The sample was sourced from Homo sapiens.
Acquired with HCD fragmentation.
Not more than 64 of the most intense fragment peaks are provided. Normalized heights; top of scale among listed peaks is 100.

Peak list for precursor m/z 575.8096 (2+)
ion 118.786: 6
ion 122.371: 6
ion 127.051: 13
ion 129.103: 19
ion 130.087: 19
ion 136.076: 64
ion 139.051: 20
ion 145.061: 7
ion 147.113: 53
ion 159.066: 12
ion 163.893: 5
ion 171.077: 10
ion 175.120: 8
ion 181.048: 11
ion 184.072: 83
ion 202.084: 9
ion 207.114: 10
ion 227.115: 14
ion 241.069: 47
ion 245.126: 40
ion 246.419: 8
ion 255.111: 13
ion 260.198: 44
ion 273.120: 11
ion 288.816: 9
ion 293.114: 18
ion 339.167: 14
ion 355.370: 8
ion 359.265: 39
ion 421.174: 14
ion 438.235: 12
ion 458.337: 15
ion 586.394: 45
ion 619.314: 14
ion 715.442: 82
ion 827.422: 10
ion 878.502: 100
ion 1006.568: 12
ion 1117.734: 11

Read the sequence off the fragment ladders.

The uncharged mass of the precursor at m/z 575.8096 (2+) is 1149.605 Da.

y series, C-terminal end first, starting from the mass of water plus a proton (19.018):
y1 147.113: +128.095 = K
y2 260.198: +113.085 = L/I
y3 359.265: +99.067 = V
y4 458.337: +99.072 = V
y5 586.394: +128.057 = Q
y6 715.442: +129.048 = E
y7 878.502: +163.060 = Y
y? 1006.568: +128.066 = a gap that fits Q, or A + G (order open)
The gap from the last y ion to the whole peptide (MH+) is 144.04, which corresponds to a gap that fits G + S (order open)

b series read N-terminus first; origin at a proton (1.007):
b2 145.061: +144.054 = a gap that fits G + S (order open)
b3 202.084: +57.023 = G
b4 273.120: +71.036 = A

What the steps support is (144.054 Da)GAYEQVVLK; they leave the rest open. Any L could be I.

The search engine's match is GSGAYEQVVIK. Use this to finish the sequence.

The gap of 144.054 is GS, calculated 144.053.
The whole peptide comes to 1149.603 Da, against 1149.605 measured.

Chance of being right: 0.99
Annotation: y1 +K at 147.113, y2 +I at 260.198, y3 +V at 359.265, y4 +V at 458.337, y5 +Q at 586.394, y6 +E at 715.442, y7 +Y at 878.502, y9 +GA at 1006.568, b2 +GS at 145.061, b3 +G at 202.084, b4 +A at 273.120, y1-18 at 129.103, y1-17 at 130.087, b2-18 at 127.051, b3-18 at 184.072, b4-18 at 255.111, a4 at 245.126, internal YE at 293.114, internal YEQ at 421.174, imm(Y) at 136.076